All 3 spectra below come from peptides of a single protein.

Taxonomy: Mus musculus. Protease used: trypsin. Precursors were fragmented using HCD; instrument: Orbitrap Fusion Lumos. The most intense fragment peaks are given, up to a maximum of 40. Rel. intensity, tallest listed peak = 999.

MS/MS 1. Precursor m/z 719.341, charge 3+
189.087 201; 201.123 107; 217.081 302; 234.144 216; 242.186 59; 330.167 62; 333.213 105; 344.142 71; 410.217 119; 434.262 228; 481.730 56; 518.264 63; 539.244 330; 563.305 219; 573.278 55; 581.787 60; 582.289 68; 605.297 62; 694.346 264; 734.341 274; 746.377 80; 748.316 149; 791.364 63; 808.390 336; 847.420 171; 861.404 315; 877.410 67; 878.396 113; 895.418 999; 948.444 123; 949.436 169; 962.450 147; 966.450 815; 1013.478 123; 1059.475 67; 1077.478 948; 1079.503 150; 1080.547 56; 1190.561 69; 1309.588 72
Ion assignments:
| m/z | ion |
|---|---|
| 234.144 | y2 +SK |
| 333.213 | y3 +V |
| 434.262 | y4 +T |
| 563.305 | y5 +E |
| 694.346 | y6 +M |
| 808.390 | y7 +N |
| 895.418 | y8 +S |
| 966.450 | y9 +A |
| 1309.588 | y12 +DDL |
| 217.081 | b2 +SE |
| 330.167 | b3 +L |
| 605.297 | b5 +KM[Oxidation] |
| 734.341 | b6 +E |
| 847.420 | b7 +I |
| 962.450 | b8 +D |
| 481.730 | b8 2+ |
| 1077.478 | b9 +D |
| 539.244 | b9 2+ |
| 1190.561 | b10 +L |
| 791.364 | y7-NH3 |
| 877.410 | y8-H2O |
| 878.396 | y8-NH3 |
| 948.444 | y9-H2O |
| 949.436 | y9-NH3 |
| 1013.478 | b9-CH4SO |
| 1059.475 | b9-H2O |
| 189.087 | a2 |
| 201.123 | internal TV |
| 242.186 | internal LK |
| 518.264 | internal ELKM[Oxidation] |
Best candidate: SELKM[Oxidation]EIDDLASNMETVSK
Confidence: 99%

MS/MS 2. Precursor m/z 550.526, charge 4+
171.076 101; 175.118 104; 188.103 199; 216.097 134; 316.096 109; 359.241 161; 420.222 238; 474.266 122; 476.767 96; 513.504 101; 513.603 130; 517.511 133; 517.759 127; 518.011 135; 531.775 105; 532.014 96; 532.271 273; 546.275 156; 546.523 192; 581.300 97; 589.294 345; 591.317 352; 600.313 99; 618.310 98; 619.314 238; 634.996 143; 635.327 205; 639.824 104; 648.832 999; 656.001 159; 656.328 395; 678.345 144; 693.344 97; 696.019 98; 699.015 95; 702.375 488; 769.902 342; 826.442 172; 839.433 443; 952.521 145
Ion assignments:
| m/z | ion |
|---|---|
| 175.118 | y1 +R |
| 359.241 | y3 +AL |
| 474.266 | y4 +D |
| 589.294 | y5 +D |
| 702.375 | y6 +L |
| 839.433 | y7 +H |
| 420.222 | y7 2+ |
| 952.521 | y8 +L |
| 476.767 | y8 2+ |
| 591.317 | y10 2+ +TQ |
| 648.832 | y11 2+ +D |
| 769.902 | y12 2+ +K[GG] |
| 513.603 | y12 3+ |
| 826.442 | y13 2+ +L |
| 600.313 | y14 3+ +M[Oxidation] |
| 619.314 | y15 3+ +G |
| 216.097 | b2 +NT |
| 532.271 | y9-NH3 2+ |
| 639.824 | y11-H2O 2+ |
| 188.103 | a2 |
| 546.275 | precursor-NH3 4+ |
| 546.523 | precursor-NH3 4+ isotope |
Best candidate: NTQGM[Oxidation]LK[GG]DTQLHLDDALR
Confidence: 99%

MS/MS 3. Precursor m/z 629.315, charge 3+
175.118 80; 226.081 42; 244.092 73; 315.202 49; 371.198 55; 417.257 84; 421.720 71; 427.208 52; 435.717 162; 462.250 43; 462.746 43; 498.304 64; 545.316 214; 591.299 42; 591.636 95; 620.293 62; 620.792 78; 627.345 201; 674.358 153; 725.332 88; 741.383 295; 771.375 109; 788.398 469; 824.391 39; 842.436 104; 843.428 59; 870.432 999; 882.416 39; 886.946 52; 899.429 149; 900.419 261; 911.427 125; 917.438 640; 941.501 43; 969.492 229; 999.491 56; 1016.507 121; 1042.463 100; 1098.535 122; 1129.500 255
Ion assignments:
| m/z | ion |
|---|---|
| 175.118 | y1 +R |
| 417.257 | y2 +K[GG] |
| 545.316 | y3 +Q |
| 674.358 | y4 +E |
| 788.398 | y5 +N |
| 917.438 | y6 +E |
| 1016.507 | y7 +V |
| 498.304 | b4 |
| 627.345 | b5 +E |
| 741.383 | b6 +N |
| 371.198 | b6 2+ |
| 870.432 | b7 +E |
| 435.717 | b7 2+ |
| 969.492 | b8 +V |
| 1098.535 | b9 +E |
| 771.375 | y5-NH3 |
| 899.429 | y6-H2O |
| 900.419 | y6-NH3 |
| 999.491 | y7-NH3 |
| 427.208 | b7-NH3 2+ |
| 842.436 | a7 |
| 941.501 | a8 |
| 226.081 | internal EN-H2O |
| 244.092 | internal EN |
Best candidate: VRELENEVENEQK[GG]R
Confidence: 99%

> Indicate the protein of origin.
Myosin-4 (Myh4, Q5SX39).